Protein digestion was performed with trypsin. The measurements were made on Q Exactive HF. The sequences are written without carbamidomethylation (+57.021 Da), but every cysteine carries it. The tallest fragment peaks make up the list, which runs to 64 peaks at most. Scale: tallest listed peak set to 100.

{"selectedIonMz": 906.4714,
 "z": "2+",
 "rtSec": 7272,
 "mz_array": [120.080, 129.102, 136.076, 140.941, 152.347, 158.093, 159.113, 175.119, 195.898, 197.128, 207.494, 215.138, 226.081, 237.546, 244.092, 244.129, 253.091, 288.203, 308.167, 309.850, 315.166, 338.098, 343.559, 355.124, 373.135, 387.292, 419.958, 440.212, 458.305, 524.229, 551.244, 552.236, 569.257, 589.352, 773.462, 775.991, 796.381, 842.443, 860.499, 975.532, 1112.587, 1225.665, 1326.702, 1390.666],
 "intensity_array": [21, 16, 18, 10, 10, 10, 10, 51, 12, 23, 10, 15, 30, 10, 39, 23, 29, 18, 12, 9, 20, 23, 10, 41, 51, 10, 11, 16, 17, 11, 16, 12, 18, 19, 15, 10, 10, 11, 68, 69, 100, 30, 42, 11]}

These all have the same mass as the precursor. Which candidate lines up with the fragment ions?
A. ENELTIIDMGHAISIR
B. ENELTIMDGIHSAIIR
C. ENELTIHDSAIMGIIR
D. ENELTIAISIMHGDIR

C

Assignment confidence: near certain, 99%
Annotated peaks:
| m/z | ion |
|---|---|
| 158.09 | y(1)-NH3 |
| 175.12 | y(1) |
| 197.13 | internal LT-H2O |
| 215.14 | internal LT |
| 226.08 | b(2)-H2O |
| 244.09 | b(2) |
| 253.09 | internal HD |
| 288.20 | y(2) |
| 355.12 | b(3)-H2O |
| 373.14 | b(3) |
| 458.31 | y(4) |
| 569.26 | b(5)-H2O |
| 589.35 | y(5) |
| 773.46 | y(7) |
| 860.50 | y(8) |
| 975.53 | y(9) |
| 1112.59 | y(10) |
| 1225.67 | y(11) |
| 1326.70 | y(12) |